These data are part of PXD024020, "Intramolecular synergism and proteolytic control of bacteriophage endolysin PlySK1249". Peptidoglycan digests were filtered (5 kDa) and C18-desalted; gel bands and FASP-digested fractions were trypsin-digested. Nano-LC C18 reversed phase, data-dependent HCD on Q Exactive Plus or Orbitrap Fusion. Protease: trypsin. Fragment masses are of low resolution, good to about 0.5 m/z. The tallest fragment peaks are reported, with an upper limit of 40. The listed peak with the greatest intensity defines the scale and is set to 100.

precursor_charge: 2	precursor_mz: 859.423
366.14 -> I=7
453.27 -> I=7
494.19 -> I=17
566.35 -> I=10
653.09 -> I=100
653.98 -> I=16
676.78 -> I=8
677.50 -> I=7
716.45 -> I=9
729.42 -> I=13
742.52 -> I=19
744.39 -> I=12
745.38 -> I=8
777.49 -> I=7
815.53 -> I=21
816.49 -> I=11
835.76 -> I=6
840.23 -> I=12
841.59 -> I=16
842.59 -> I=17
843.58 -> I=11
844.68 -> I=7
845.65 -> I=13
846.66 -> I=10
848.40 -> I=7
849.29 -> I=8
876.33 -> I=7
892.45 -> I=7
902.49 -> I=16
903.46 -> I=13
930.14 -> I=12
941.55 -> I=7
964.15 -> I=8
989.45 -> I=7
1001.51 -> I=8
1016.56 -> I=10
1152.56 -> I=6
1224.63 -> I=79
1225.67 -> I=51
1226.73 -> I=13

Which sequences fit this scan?
1. AYMQPGEVLYLYDR, 99%

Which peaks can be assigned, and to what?
| m/z | ion |
|---|---|
| 1224.63 | y10 |
| 1225.67 | y10 isotope |
| 742.52 | y12++ |
| 842.59 | y6 |
| 494.19 | b4 |
| 729.42 | y5 |
| 843.58 | y6 isotope |
| 566.35 | y4 |
| 676.78 | y11++ |
| 366.14 | b3 |
| 453.27 | y3 |
| 989.45 | b9 |
| 876.33 | b8 |
| 941.55 | y7 |
| 848.40 | a8 |
| 777.49 | b7 |
| 1152.56 | b10 |